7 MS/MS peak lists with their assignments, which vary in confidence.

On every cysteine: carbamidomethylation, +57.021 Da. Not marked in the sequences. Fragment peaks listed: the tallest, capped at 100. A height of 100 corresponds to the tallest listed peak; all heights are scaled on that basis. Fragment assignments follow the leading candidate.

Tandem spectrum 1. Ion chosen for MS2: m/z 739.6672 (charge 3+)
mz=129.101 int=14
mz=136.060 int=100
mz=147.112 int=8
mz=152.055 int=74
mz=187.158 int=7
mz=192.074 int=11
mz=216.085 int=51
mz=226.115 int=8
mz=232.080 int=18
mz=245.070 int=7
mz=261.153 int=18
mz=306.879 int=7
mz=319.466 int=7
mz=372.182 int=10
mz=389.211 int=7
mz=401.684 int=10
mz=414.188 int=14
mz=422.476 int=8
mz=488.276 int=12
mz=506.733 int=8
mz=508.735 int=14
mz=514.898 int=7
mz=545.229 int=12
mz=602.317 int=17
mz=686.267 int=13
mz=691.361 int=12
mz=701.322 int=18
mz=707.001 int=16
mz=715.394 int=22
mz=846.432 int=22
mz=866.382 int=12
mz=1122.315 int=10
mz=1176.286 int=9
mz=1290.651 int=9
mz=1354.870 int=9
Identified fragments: 147.112 is y_1 +K | 261.153 is y_2 +N | 389.211 is y_3 +Q | 488.276 is y_4 +V | 602.317 is y_5 +N | 715.394 is y_6 +L | 846.432 is y_7 +M | 686.267 is b_11^2+ | 129.101 is y_1-H2O | 372.182 is y_3-NH3 | 414.188 is b_4-H3PO4 | 545.229 is b_5-H3PO4 | 401.684 is b_7-H3PO4^2+ | 508.735 is b_9-H3PO4^2+ | 707.001 is p-H3PO4^3+
Peptide: GRMS(+79.97)MKEVDEQMLNVQNK, probability 0.99
Molecular formula: C86H150N27O33PS3
Monoisotopic mass: 2215.9789 Da
Backbone bonds with an ion: 7 of 17
Measured neutral mass: 2215.980 Da
Residues the ladder does not order: G1-Q11

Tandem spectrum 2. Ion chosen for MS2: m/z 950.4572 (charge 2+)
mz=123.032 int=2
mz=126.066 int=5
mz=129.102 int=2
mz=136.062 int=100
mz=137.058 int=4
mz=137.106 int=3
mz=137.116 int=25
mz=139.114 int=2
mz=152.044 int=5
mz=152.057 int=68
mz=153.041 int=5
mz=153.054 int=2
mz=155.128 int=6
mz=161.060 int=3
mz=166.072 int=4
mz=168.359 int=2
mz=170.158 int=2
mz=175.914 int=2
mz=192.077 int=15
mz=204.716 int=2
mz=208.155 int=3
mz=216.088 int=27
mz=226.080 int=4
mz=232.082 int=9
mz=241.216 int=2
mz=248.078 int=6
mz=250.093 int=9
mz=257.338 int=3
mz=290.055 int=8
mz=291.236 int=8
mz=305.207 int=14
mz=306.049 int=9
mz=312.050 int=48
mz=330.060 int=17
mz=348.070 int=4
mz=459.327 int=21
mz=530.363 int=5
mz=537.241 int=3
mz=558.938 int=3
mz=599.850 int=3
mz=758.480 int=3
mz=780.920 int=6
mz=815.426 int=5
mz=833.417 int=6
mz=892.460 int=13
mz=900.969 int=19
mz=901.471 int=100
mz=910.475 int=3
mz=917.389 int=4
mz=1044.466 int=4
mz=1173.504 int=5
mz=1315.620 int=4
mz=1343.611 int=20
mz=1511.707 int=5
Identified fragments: no assignments
Peptide: not identified
Measured neutral mass: 1898.900 Da

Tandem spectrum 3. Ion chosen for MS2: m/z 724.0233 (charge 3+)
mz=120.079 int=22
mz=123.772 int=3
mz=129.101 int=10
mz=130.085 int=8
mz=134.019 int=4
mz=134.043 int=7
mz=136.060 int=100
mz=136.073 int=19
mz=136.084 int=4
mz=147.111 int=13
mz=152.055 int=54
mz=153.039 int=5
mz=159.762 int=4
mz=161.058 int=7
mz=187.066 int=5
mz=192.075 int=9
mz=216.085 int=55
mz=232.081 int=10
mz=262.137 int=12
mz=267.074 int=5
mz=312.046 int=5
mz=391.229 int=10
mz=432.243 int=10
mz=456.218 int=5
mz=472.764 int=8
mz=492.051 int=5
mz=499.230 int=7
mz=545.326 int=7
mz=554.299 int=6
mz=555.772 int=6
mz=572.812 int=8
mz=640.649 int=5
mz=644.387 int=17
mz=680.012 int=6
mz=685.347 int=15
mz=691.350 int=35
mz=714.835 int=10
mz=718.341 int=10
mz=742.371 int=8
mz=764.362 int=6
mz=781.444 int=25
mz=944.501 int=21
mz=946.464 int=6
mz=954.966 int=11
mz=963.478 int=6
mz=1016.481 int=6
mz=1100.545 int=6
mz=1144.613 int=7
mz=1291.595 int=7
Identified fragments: 147.111 is y_1 +K | 262.137 is y_2 +D | 432.243 is y_4 +GL | 545.326 is y_5 +L | 644.387 is y_6 +V | 781.444 is y_7 +H | 391.229 is y_7^2+ | 944.501 is y_8 +Y | 472.764 is y_8^2+ | 1144.613 is y_10 +SL | 572.812 is y_10^2+ | 954.966 is b_17^2+ | 129.101 is y_1-H2O | 130.085 is y_1-NH3 | 554.299 is b_5-H3PO4 | 742.371 is b_7-H3PO4 | 1291.595 is b_12-H3PO4 | 714.835 is b_13-H3PO4^2+ | 764.362 is b_14-H3PO4^2+ | 946.464 is b_17-NH3^2+ | 963.478 is b_18-H3PO4^2+ | 691.350 is p-H3PO4^3+ | 718.341 is p-NH3^3+ | 187.066 is internal GE | 136.073 is immonium Y
Peptide: QRSLS(+79.97)TSGESLYHVLGLDK, probability 0.40; else QRS(+79.97)LSTSGESLYHVLGLDK, probability 0.30; else QRSLSTS(+79.97)GESLYHVLGLDK, probability 0.20; else QRSLST(+79.97)SGESLYHVLGLDK, probability 0.05
Positional isomers that this scan does not fully resolve.
Taxon: Homo sapiens
Measured neutral mass: 2169.048 Da

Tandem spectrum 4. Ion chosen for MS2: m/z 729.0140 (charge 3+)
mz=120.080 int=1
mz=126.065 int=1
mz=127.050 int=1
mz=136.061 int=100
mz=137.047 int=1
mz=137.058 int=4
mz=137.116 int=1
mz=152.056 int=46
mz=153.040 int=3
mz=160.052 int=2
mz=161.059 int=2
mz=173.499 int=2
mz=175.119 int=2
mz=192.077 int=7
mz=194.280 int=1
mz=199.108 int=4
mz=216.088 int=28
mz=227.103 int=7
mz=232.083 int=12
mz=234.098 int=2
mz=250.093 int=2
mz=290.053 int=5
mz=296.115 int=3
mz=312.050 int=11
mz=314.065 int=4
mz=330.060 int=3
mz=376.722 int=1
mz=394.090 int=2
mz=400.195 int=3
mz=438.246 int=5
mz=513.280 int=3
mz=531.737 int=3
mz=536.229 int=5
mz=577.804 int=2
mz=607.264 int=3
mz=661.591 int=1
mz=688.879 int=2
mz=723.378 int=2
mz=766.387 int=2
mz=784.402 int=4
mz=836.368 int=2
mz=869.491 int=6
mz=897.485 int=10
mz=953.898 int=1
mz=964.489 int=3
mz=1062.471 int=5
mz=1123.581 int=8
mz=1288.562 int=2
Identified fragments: no assignments
Peptide: no confident match
Measured neutral mass: 2184.020 Da

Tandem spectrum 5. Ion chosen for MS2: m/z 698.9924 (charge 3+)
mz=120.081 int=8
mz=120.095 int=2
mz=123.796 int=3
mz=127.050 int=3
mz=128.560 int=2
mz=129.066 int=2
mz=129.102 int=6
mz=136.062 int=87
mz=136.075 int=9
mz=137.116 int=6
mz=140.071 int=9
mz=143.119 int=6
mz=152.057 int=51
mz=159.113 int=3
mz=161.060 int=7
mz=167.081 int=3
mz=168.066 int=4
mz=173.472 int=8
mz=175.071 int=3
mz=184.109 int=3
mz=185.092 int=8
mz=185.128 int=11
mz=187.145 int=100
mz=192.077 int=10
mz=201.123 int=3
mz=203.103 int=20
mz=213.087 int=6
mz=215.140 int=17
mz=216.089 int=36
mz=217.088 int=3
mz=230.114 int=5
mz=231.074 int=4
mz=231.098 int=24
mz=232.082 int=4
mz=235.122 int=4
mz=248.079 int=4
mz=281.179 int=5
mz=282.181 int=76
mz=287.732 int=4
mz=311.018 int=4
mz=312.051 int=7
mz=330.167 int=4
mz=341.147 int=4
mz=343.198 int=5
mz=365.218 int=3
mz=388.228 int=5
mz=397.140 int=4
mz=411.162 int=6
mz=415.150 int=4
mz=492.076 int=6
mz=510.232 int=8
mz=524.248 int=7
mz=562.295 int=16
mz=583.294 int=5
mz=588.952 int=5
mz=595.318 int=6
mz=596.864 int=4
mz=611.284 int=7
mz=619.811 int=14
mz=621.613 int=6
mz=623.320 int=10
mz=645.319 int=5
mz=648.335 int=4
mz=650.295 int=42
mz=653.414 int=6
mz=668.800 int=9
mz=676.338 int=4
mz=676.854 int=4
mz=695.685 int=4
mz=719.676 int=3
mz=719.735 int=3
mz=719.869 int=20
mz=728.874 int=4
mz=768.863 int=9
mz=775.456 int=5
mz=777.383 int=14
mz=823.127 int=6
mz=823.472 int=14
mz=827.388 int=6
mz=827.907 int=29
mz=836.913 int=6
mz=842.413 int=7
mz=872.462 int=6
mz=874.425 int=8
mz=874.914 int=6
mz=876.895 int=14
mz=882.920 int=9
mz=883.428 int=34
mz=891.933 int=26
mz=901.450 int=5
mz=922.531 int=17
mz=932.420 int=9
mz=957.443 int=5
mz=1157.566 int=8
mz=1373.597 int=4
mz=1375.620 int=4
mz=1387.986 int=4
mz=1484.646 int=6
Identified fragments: 185.128 is y_1 +R(+10.01) | 282.181 is y_2 +P | 611.284 is y_9^2+ | 668.800 is y_10^2+ +D | 768.863 is y_12^2+ +SI | 876.895 is y_14^2+ +TD | 215.140 is b_2 +TL | 343.198 is b_3 +Q | 874.425 is b_8 | 365.218 is y_3-H3PO4 | 562.295 is y_9-H3PO4^2+ | 619.811 is y_10-H3PO4^2+ | 719.869 is y_12-H3PO4^2+ | 777.383 is y_13-H3PO4^2+ | 827.907 is y_14-H3PO4^2+ | 891.933 is y_15-H3PO4^2+ | 932.420 is y_15-NH3^2+ | 187.145 is a_2 | 120.081 is immonium F
Peptide: TLQTDSIDSFETQR(+10.01)T(+79.97)PR(+10.01), probability 0.85; else TLQTDSIDS(+79.97)FETQR(+10.01)TPR(+10.01), probability 0.10
Positional isomers that this scan does not fully resolve.
Molecular formula: C71[13C]12H136N17[15N]8O35P
Monoisotopic mass: 2093.9534 Da
Backbone bonds with an ion: 7 of 16
Taxon: Homo sapiens
Measured neutral mass: 2093.955 Da
Residues the ladder does not order: T1-L2, T4-D5, S6-I7, S9-T15

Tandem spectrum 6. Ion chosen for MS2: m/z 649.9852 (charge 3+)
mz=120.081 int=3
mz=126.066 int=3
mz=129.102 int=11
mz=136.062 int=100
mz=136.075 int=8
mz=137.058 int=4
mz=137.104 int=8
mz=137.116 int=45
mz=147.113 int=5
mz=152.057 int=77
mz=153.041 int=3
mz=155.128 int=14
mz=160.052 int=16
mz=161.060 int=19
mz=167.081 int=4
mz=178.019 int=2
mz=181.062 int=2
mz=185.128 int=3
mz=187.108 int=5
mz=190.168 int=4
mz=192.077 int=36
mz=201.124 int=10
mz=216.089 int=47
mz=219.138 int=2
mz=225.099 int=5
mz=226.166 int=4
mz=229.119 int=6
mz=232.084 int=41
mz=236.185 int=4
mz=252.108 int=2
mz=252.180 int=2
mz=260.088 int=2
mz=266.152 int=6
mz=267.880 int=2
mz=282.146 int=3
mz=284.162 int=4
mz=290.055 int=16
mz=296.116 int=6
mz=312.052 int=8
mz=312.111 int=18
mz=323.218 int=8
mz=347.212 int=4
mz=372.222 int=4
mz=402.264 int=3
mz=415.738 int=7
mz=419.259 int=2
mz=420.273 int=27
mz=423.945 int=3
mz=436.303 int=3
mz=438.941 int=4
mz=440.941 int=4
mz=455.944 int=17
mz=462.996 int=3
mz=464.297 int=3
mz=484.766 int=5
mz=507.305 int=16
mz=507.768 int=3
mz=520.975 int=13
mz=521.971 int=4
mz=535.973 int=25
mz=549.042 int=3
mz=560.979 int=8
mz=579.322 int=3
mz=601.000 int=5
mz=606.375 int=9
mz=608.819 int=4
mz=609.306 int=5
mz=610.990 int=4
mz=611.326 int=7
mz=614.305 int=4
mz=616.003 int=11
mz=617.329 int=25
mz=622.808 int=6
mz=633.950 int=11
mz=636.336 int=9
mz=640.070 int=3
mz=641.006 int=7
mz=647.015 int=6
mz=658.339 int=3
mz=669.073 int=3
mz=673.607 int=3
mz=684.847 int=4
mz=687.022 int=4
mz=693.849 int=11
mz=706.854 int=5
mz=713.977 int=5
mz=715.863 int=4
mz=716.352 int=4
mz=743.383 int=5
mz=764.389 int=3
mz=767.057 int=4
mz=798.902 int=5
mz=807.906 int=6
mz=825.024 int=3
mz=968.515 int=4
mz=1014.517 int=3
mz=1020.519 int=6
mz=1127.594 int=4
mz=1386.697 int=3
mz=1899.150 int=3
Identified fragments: 155.128 is y_1 +K(+8.01) | 226.166 is y_2 +A | 323.218 is y_3 +P | 420.273 is y_4 +P | 507.305 is y_5 +S | 606.375 is y_6 +V | 372.222 is y_7^2+ +H | 415.738 is y_8^2+ +S | 236.185 is b_2 +K(+8.01)V | 464.297 is b_4 +EV | 579.322 is b_5 +D | 636.336 is b_6 +G | 137.116 is y_1-H2O | 402.264 is y_4-H2O | 1014.517 is y_10-H3PO4 | 507.768 is y_10-H3PO4^2+ | 1127.594 is y_11-H3PO4 | 1386.697 is y_14-H3PO4 | 693.849 is y_14-H3PO4^2+ | 743.383 is y_15-H3PO4^2+ | 807.906 is y_16-H3PO4^2+ | 347.212 is b_3-H2O | 1020.519 is b_10-H3PO4 | 622.808 is b_12-H3PO4^2+ | 715.863 is b_14-H3PO4^2+ | 764.389 is b_15-H3PO4^2+ | 436.303 is a_4 | 617.329 is p-H3PO4^3+ | 260.088 is internal DGS | 266.152 is internal PPA | 282.146 is internal SPP | 284.162 is internal VSP
Peptide: K(+8.01)VEVDGSLS(+79.97)DSHVSPPAK(+8.01), probability 0.90; else K(+8.01)VEVDGSLSDS(+79.97)HVSPPAK(+8.01), probability 0.05
Positional isomers that this scan does not fully resolve.
Molecular formula: C67[13C]12H131N18[15N]4O32P
Monoisotopic mass: 1946.9321 Da
Backbone bonds with an ion: 12 of 17
Taxon: Homo sapiens
Measured neutral mass: 1946.934 Da
Residues the ladder does not order: K1-V2, E3-V4, S7-D10

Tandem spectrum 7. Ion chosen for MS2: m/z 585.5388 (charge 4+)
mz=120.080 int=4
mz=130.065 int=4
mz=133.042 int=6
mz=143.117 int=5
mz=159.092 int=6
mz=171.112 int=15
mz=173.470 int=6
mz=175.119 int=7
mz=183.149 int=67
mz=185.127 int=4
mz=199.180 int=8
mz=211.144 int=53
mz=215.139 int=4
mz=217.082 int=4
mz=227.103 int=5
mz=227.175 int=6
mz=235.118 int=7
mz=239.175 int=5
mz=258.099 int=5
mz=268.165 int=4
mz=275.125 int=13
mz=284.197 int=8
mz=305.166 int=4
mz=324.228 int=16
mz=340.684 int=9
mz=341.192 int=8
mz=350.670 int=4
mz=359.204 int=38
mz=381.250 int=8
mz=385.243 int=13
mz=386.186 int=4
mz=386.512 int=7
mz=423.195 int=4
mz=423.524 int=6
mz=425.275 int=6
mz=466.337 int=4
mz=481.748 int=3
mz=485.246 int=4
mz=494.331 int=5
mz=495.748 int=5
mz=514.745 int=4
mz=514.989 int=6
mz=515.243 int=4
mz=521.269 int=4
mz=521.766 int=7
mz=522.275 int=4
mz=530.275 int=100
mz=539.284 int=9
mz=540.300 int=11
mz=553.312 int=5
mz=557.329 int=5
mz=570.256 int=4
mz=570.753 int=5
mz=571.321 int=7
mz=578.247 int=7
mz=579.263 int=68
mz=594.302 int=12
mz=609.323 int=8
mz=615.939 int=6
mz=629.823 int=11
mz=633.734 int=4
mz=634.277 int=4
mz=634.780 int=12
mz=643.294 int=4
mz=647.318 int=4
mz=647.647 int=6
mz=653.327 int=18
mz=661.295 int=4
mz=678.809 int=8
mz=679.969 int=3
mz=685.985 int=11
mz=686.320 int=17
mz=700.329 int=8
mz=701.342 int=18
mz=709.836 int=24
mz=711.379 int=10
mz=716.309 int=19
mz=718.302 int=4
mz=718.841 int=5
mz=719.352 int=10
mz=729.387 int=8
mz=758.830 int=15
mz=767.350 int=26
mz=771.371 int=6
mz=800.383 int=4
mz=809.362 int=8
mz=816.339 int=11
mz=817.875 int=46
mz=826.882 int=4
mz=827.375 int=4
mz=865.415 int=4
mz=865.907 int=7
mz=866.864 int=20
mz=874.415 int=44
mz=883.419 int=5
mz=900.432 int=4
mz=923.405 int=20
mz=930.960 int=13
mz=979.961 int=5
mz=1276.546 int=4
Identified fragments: 175.119 is y_1 +R | 359.204 is y_3 +PS | 579.263 is y_10^2+ | 386.512 is y_10^3+ | 643.294 is y_11^2+ +Q | 678.809 is y_12^2+ +A | 758.830 is y_13^2+ +C | 816.339 is y_14^2+ +D | 866.864 is y_15^2+ +T | 578.247 is y_15^3+ | 923.405 is y_16^2+ +L | 615.939 is y_16^3+ | 685.985 is y_18^3+ +PL | 514.745 is y_18^4+ | 171.112 is b_2 +LG | 284.197 is b_3 +L | 381.250 is b_4 +P | 494.331 is b_5 +L | 341.192 is y_3-H2O | 485.246 is y_5-H3PO4 | 719.352 is y_7-H3PO4 | 481.748 is y_9-H3PO4^2+ | 530.275 is y_10-H3PO4^2+ | 570.256 is y_10-H2O^2+ | 570.753 is y_10-NH3^2+ | 594.302 is y_11-H3PO4^2+ | 634.780 is y_11-NH3^2+ | 629.823 is y_12-H3PO4^2+ | 709.836 is y_13-H3PO4^2+ | 767.350 is y_14-H3PO4^2+ | 817.875 is y_15-H3PO4^2+ | 874.415 is y_16-H3PO4^2+ | 930.960 is y_17-H3PO4^2+ | 143.117 is a_2 | 466.337 is a_5 | 183.149 is internal LP-CO | 199.180 is internal LL-CO | 211.144 is internal LP | 215.139 is internal LT | 217.082 is internal TD | 227.175 is internal LL | 235.118 is internal PH | 268.165 is internal GLP | 324.228 is internal LPL | 425.275 is internal PLLT | 540.300 is internal PLLTD | 700.329 is internal PLLTDC | 133.042 is immonium C(cam) | 514.989 is y_18^4+ iso1 | 515.243 is y_18^4+ iso2 | 686.320 is y_18^3+ iso1
Peptide: LGLPLLTDCAQPSRPHGS(+79.97)PSR, probability 0.95
Molecular formula: C96H160N31O33PS
Monoisotopic mass: 2338.1253 Da
Backbone bonds with an ion: 12 of 20
Taxon: Homo sapiens
Measured neutral mass: 2338.126 Da
Residues the ladder does not order: L1-G2, P12-S18, P19-S20

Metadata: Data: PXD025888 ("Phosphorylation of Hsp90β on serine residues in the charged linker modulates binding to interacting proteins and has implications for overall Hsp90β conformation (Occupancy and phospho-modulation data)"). Species of origin: Homo sapiens. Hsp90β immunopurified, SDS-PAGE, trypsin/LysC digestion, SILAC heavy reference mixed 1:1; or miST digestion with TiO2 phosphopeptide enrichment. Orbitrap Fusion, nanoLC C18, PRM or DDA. Instrument: Orbitrap Fusion.